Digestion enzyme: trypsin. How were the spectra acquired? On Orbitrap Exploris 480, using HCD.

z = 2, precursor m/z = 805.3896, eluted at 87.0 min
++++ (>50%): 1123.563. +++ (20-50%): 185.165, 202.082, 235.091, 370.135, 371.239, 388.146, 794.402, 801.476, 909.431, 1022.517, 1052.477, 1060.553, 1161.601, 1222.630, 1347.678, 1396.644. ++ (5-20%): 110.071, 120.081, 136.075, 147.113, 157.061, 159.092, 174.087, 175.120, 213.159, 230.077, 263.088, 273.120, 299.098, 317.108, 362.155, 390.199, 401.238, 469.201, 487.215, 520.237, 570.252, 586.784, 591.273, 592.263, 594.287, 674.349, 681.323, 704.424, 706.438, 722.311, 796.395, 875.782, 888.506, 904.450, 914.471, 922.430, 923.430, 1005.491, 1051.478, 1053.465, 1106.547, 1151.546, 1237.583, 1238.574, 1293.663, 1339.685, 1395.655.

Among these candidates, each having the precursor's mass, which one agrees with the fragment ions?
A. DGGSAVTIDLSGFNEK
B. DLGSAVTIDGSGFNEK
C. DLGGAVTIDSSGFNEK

Chosen: A (DGGSAVTIDLSGFNEK).

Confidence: 0.99
Identified fragments:
Imm-F: 120.081
y1: 147.113
a3: 202.082
b3: 230.077
int(GGSA): 273.120
b4-H2O: 299.098
b4: 317.108
b5-H2O: 370.135
b5: 388.146
y3: 390.199
b6-H2O: 469.201
b6: 487.215
y4-NH3: 520.237
b7-H2O: 570.252
y5: 594.287
y6: 681.323
y7: 794.402
y8: 909.431
y9-NH3: 1005.491
y9: 1022.517
y10: 1123.563
y11: 1222.630
y12: 1293.663